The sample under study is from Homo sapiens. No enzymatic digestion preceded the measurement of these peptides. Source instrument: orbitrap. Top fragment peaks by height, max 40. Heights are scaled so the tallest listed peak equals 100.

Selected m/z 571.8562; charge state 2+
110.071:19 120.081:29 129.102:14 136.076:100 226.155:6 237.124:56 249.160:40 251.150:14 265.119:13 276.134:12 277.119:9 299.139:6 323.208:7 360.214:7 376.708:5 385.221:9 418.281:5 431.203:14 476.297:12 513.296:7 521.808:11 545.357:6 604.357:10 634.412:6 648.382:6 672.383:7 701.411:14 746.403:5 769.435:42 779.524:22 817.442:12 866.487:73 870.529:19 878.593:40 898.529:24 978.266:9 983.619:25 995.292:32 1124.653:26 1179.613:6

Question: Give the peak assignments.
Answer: 779.524 (y6) | 878.593 (y7 +V) | 265.119 (b2 +TY) | 648.382 (b5 +VKR) | 898.529 (b7 +LH) | 237.124 (a2) | 870.529 (a7) | 110.071 (imm(H)) | 136.076 (imm(Y))

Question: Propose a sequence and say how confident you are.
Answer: TYVKRLHLL (prob. 99%)

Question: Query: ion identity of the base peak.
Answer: It is imm(Y) at m/z 136.076: the immonium ion of tyrosine.

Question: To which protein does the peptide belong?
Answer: FYVE, RhoGEF and PH domain-containing protein 3 (FGD3, Q5JSP0), residues 171 to 179.

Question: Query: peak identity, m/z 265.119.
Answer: The identity of the m/z 265.119 peak is b2: the first 2 residues (TY), charge 1+.

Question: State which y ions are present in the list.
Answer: y6 and y7.